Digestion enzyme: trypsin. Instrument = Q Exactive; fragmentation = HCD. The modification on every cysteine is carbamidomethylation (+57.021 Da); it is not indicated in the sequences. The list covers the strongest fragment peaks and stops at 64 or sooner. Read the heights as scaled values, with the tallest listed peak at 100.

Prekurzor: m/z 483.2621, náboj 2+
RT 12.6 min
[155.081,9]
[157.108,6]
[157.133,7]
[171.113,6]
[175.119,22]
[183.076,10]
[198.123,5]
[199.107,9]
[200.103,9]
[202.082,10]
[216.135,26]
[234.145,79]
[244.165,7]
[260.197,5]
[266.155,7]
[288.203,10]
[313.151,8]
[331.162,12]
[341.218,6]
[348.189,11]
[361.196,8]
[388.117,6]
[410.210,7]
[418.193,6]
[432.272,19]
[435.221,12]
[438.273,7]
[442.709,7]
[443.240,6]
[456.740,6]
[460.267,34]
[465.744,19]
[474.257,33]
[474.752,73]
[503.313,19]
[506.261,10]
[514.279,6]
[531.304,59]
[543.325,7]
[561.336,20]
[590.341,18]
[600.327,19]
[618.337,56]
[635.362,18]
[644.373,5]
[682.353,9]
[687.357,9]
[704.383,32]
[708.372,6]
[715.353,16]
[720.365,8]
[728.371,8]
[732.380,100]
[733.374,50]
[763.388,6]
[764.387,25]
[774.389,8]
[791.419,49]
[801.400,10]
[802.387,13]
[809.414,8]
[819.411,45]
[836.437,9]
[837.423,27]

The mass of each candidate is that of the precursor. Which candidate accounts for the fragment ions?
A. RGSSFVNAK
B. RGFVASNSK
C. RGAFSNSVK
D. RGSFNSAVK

B
Matched fragment ions of the b and y series: 4 for A, 13 for B, 3 for C and 3 for D.

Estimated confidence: confident
Marked peaks: 234.145 y(2)+, 348.189 y(3)+, 435.221 y(4)+, 506.261 y(5)+, 809.414 y(8)+, 361.196 b(3)+, 460.267 b(4)+, 531.304 b(5)+, 266.155 b(5)++, 618.337 b(6)+, 732.380 b(7)+, 819.411 b(8)+, 410.210 b(8)++, 216.135 y(2)-H2O+, 331.162 y(3)-NH3+, 418.193 y(4)-NH3+, 443.240 b(4)-NH3+, 514.279 b(5)-NH3+, 600.327 b(6)-H2O+, 715.353 b(7)-NH3+, 801.400 b(8)-H2O+, 802.387 b(8)-NH3+, 432.272 a(4)+, 503.313 a(5)+, 590.341 a(6)+, 704.383 a(7)+, 791.419 a(8)+, 474.257 precursor-H2O++, 474.752 precursor-NH3++, 171.113 internal-VA, 202.082 internal-SN